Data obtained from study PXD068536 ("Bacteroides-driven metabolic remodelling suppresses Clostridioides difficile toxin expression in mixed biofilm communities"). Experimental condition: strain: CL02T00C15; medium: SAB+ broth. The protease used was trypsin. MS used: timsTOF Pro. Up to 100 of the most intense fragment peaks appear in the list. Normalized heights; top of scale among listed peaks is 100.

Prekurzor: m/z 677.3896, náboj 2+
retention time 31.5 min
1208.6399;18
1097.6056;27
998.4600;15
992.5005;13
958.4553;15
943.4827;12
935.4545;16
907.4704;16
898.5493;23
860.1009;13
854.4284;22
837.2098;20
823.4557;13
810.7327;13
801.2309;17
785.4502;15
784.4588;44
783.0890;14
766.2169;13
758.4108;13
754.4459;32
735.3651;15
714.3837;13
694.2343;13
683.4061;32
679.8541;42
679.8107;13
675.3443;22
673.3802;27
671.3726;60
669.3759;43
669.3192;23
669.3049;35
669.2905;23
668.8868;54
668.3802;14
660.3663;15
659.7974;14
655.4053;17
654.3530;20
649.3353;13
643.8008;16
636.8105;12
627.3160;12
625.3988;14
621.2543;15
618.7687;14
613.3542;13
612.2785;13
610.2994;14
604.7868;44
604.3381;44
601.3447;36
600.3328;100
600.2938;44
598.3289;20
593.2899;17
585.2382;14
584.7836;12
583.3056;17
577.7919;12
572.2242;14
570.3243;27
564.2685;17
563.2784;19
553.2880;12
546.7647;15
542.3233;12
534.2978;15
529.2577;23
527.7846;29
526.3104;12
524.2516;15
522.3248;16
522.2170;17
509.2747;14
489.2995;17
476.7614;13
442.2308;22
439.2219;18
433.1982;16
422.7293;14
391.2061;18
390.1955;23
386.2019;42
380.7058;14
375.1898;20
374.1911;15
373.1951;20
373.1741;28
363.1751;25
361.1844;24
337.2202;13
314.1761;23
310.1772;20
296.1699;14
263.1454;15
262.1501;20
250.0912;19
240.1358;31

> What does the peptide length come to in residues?
Peptide length = 12 residues.

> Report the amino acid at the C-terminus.
Lysine, K.

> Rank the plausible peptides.
#1 KQEALIAPIQDK | very strong, 99%

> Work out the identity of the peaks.
- 390.1955: y3 +QDK
- 600.3328: y5 +PI
- 671.3726: y6 +A
- 784.4588: y7 +I
- 1097.6056: y10 +EAL
- 613.3542: y11^2+ +Q
- 386.2019: b3 +KQE
- 570.3243: b5 +AL
- 683.4061: b6 +I
- 754.4459: b7 +A
- 604.3381: b11^2+
- 373.1741: y3-NH3
- 583.3056: y5-NH3
- 654.3530: y6-NH3
- 1208.6399: y11-NH3
- 240.1358: b2-NH3
- 439.2219: b4-H2O
- 553.2880: b5-NH3
- 668.3802: p-H2O^2+
- 668.8868: p-NH3^2+
- 442.2308: QEAL internal